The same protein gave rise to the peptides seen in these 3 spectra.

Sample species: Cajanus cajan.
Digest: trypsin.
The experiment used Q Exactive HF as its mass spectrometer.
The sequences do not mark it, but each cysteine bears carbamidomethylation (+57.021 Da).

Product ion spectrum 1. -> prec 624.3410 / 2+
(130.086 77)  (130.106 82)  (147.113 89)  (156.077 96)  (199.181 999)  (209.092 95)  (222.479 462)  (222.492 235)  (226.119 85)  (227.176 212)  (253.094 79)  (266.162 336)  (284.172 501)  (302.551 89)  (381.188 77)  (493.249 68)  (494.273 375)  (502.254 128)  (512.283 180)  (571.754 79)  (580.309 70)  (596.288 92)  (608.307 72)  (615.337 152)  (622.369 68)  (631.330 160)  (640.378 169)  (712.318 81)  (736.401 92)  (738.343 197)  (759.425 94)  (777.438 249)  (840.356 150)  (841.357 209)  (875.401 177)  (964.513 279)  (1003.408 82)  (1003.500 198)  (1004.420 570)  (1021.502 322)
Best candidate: LIEDHKLDHK
Chance of being right: 99%
Fragment assignments:
m/z 147.11: y1
m/z 284.17: y2
m/z 512.28: y4
m/z 640.38: y5
m/z 777.44: y6
m/z 1021.50: y8
m/z 227.18: b2
m/z 608.31: b5
m/z 736.40: b6
m/z 964.51: b8
m/z 130.09: y1-NH3
m/z 266.16: y2-H2O
m/z 381.19: y3-H2O
m/z 494.27: y4-H2O
m/z 622.37: y5-H2O
m/z 759.43: y6-H2O
m/z 1003.50: y8-H2O
m/z 502.25: y8-H2O 2+
m/z 199.18: a2
m/z 580.31: a5
m/z 615.34: precursor-H2O 2+
m/z 253.09: int. DH

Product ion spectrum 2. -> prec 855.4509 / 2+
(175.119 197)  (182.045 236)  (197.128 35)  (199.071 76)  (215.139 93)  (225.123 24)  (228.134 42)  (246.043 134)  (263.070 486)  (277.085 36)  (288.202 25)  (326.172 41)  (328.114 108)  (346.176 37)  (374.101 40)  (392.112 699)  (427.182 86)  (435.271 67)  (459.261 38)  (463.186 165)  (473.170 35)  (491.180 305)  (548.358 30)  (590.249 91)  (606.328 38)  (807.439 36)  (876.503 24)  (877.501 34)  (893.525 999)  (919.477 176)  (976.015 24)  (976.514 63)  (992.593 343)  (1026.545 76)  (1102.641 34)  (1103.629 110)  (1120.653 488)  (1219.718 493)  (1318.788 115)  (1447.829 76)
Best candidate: DM[+15.9949]EVVQVPTFLFIR
Chance of being right: 99%
Fragment assignments:
m/z 175.12: y1
m/z 288.20: y2
m/z 435.27: y3
m/z 548.36: y4
m/z 893.53: y7
m/z 992.59: y8
m/z 1120.65: y9
m/z 1219.72: y10
m/z 1318.79: y11
m/z 1447.83: y12
m/z 263.07: b2
m/z 392.11: b3
m/z 491.18: b4
m/z 590.25: b5
m/z 876.50: y7-NH3
m/z 1102.64: y9-H2O
m/z 1103.63: y9-NH3
m/z 199.07: b2-CH4SO
m/z 328.11: b3-CH4SO
m/z 374.10: b3-H2O
m/z 427.18: b4-CH4SO
m/z 473.17: b4-H2O
m/z 463.19: a4
m/z 197.13: int. VP
m/z 228.13: int. VQ
m/z 277.09: int. M[+15.9949]E
m/z 346.18: int. PTF
m/z 459.26: int. PTFL
m/z 606.33: int. PTFLF

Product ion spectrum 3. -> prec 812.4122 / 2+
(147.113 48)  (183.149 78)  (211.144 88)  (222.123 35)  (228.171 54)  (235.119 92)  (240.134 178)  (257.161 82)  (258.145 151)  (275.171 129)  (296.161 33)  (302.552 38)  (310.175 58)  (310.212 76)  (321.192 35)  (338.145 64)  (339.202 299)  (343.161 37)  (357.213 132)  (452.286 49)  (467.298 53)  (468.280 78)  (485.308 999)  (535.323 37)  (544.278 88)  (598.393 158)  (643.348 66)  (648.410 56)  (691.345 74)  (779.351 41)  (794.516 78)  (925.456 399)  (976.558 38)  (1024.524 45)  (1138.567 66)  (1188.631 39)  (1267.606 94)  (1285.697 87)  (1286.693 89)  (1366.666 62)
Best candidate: EKVENVPHFSFYK
Chance of being right: 99%
Fragment assignments:
m/z 147.11: y1
m/z 310.18: y2
m/z 544.28: y4
m/z 691.35: y5
m/z 925.46: y7
m/z 1024.52: y8
m/z 1138.57: y9
m/z 1267.61: y10
m/z 1366.67: y11
m/z 258.15: b2
m/z 357.21: b3
m/z 240.13: b2-H2O
m/z 339.20: b3-H2O
m/z 343.16: int. VEN
m/z 779.35: int. PHFSFY

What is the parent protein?
Thioredoxin H-type 5 (KK1_033714, A0A151RQH2).

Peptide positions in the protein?
EKVENVPHFSFYK (139-151), LIEDHKLDHK (193-202), DMEVVQVPTFLFIR (252-265).

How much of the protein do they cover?
Coverage: 37 of 295 residues, 13%.